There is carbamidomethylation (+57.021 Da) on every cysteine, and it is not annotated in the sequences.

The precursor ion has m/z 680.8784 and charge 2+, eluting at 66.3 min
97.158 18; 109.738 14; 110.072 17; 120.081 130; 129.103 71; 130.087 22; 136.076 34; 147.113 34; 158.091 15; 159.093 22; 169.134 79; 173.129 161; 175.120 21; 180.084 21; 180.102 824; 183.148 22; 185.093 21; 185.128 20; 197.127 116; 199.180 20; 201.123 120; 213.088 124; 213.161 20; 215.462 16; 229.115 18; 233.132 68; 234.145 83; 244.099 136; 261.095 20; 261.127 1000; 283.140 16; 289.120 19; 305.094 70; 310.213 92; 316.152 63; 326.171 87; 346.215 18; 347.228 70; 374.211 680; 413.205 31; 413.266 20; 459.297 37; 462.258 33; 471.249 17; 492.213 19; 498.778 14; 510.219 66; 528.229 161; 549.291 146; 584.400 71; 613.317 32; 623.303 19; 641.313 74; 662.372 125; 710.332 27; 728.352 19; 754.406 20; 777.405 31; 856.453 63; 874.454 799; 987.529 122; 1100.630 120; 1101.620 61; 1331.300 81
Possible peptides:
- LM(+15.99)LLPDISDLSK, probability 99%
Modified residues: oxidation on M2
Formula: C60H105N13O20S
Monoisotopic mass: 1359.7320 Da
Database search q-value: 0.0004
Source protein: Dipeptidyl-peptidase V (SMACR_04565, A0A8S9A5Q7)
Peaks accounted for:
* 261.13 = b2+
* 874.45 = y8+
* 374.21 = b3+
* 173.13 = IS-CO internal
* 528.23 = PDISD internal
* 549.29 = y5+
* 662.37 = y6+
* 213.09 = PD internal
* 987.53 = y9+
* 1100.63 = y10+
* 201.12 = IS internal
* 197.13 = b2-CH4SO+
* 310.21 = b3-CH4SO+
* 326.17 = LPD internal
* 234.15 = y2+
* 641.31 = PDISDL internal
* 129.10 = y1-H2O+
* 347.23 = y3+
* 233.13 = a2+
* 316.15 = DIS internal
* 856.45 = y8-H2O+
* 147.11 = y1+
* 462.26 = y4+
* 413.21 = PDIS internal
* 777.41 = y7+
* 130.09 = y1-NH3+
* 185.09 = PD-CO internal
* 346.22 = a3+

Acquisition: This sample is of Sordaria macrospora origin. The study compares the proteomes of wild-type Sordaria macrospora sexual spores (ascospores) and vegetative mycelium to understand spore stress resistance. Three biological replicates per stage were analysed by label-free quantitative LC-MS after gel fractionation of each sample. Conditions of this sample: genotype: wild type; medium: SWG medium. For digestion, trypsin was used. How were the spectra acquired? On Q Exactive HF, using HCD.